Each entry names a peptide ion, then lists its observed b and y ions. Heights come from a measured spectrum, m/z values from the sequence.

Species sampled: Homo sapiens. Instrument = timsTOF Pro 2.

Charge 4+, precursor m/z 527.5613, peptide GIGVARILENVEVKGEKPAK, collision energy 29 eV
218.150 [69] y2
228.134 [72] b3
315.203 [70] y3
379.232 [57] y7++
428.766 [56] y8++
493.287 [100] y9++
542.822 [92] y10++
572.340 [51] y5
599.843 [29] y11++
626.356 [84] b12++
629.362 [94] y6
664.364 [93] y12++
667.425 [49] b7
757.457 [66] y7
777.448 [43] y14++
780.509 [29] b8
855.499 [55] y15++
856.525 [38] y8
897.018 [43] b17++
985.568 [23] y9
1084.636 [17] y10
1198.679 [21] y11
1251.706 [31] b12

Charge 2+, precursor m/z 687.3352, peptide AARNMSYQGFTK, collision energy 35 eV
248.160 [71] y2
299.183 [29] b3
413.226 [99] b4
452.250 [74] y4
544.266 [55] b5
631.298 [72] b6
743.372 [21] y6
794.361 [100] b7
922.420 [44] b8
961.445 [13] y8
979.441 [47] b9
1126.510 [32] b10
1227.557 [13] b11

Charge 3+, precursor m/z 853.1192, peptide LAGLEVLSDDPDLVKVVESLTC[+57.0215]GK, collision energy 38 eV
242.150 [59] b3
355.234 [45] b4
447.223 [39] y8++
465.213 [42] y4
484.277 [72] b5
560.805 [41] y10++
578.297 [44] y5
583.345 [82] b6
665.329 [39] y6
696.429 [45] b7
772.921 [38] y14++
783.461 [25] b8
794.371 [46] y7
832.959 [5] b16++
887.948 [52] y16++
893.440 [39] y8
898.488 [35] b9
931.464 [75] y17++
988.006 [100] y18++
992.508 [44] y9
1013.515 [44] b10
1037.540 [47] y19++
1047.073 [5] b20++
1102.062 [70] y20++
1120.603 [18] y10
1187.115 [75] y22++
1219.672 [29] y11
1222.633 [33] y23++
1544.835 [12] y14

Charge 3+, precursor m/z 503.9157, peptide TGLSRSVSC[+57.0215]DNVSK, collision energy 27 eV
576.277 [84] y10++
602.326 [68] b6
619.793 [79] y11++
676.335 [100] y12++
682.317 [40] b13++
704.846 [77] y13++
722.314 [51] y6
809.346 [39] y7
1063.484 [21] b10
1177.527 [58] b11

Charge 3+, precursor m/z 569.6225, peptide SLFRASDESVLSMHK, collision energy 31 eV
284.172 [29] y2
308.168 [30] y5++
389.198 [31] b7++
401.218 [24] y7++
415.212 [18] y3
453.719 [41] b8++
497.235 [23] b9++
502.244 [62] y4
504.293 [15] b4
575.330 [19] b5
603.312 [27] b11++
615.328 [100] y5
662.362 [23] b6
680.338 [10] y12++
712.348 [18] b13++
714.397 [17] y6
753.872 [58] y13++
777.389 [47] b7
801.429 [23] y7
906.432 [23] b8
930.471 [21] y8
993.464 [56] b9
1045.498 [11] y9
1092.532 [14] b10
1132.530 [8] y10

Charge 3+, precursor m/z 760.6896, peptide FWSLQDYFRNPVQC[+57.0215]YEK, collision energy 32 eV
276.155 [35] y2
334.155 [91] b2
421.187 [67] b3
462.218 [71] y7++
519.240 [33] y8++
534.271 [22] b4
597.290 [54] y9++
599.249 [41] y4
662.330 [40] b5
727.308 [71] y5
727.846 [50] b11++
752.356 [6] y11++
777.380 [30] b12++
809.870 [45] y12++
873.899 [83] y13++
921.425 [43] b14++
923.429 [30] y7
930.441 [47] y14++
973.957 [100] y15++
1037.472 [49] y8
1066.997 [43] y16++
1067.478 [38] b16++